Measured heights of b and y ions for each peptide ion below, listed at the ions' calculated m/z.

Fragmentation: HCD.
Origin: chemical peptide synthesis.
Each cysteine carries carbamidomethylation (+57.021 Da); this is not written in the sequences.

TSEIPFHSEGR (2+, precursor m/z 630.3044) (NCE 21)
318.130	444	b3
415.201	222	y7^2+
431.214	333	b4
471.743	111	y8^2+
829.395	999	y7

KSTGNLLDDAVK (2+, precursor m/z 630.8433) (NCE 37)
147.113	999	y1
216.134	167	b2
246.181	388	y2
317.182	55	b3
317.218	388	y3
357.711	37	b7^2+
374.203	37	b4
432.245	481	y4
472.738	37	b9^2+
488.246	92	b5
523.280	19	y10^2+
547.272	370	y5
601.330	296	b6
660.356	351	y6
714.414	130	b7
773.440	167	y7
829.441	130	b8
887.483	92	y8
944.468	481	b9
1015.505	259	b10
1045.552	278	y10
1114.574	111	b11
1132.584	425	y11

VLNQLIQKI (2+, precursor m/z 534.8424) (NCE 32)
132.102	170	y1
213.160	400	b2
260.197	460	y2
327.203	100	b3
388.255	220	y3
428.766	40	y7^2+
455.261	140	b4
501.340	290	y4
568.345	180	b5
614.424	280	y5
681.429	70	b6
742.482	120	y6
809.488	40	b7
856.525	999	y7
969.609	240	y8